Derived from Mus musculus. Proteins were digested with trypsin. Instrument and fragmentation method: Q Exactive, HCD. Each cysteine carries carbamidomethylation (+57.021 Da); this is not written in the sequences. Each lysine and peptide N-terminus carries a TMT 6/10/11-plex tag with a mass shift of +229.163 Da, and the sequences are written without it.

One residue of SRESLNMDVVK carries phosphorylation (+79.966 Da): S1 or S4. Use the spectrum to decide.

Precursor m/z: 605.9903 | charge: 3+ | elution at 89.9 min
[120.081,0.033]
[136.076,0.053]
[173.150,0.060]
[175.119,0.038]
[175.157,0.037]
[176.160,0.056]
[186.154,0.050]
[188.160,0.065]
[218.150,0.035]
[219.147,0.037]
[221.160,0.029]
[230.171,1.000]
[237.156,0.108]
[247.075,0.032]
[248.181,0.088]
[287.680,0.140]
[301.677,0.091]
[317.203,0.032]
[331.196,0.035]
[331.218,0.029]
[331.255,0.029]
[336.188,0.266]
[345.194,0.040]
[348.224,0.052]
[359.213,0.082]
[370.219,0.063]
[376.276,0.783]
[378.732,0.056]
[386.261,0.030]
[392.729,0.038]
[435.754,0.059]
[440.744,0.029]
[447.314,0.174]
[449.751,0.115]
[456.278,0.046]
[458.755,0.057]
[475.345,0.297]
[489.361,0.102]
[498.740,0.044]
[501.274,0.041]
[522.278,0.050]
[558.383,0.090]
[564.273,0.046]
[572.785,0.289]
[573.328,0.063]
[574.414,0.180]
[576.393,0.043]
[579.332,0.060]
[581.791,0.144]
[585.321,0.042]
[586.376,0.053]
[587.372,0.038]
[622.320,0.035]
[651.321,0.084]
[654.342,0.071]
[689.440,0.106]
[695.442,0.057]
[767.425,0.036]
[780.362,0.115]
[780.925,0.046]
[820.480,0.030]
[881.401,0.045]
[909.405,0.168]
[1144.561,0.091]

Result: site S4, SRES(+79.97)LNMDVVK. Localization to S4 is in line with b2++ at 237.156, b3++ at 301.677 and b1 at 317.203; localization to S1 is not.

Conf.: 99%
Peak assignments:
ion	m/z
cleaved tag	230.171
b2++	237.156
internal MD	247.075
b3++	301.677
b1	317.203
b4-H3PO4++	336.188
y1	376.276
b5-H3PO4++	392.729
b6-H3PO4++	449.751
b2-NH3	456.278
y2	475.345
b6++	498.740
b8-H3PO4++	572.785
precursor-H3PO4+++	573.328
y3	574.414
b3-NH3	585.321
b9-H3PO4++	622.320
y4	689.440
y5	820.480
b8-H3PO4	1144.561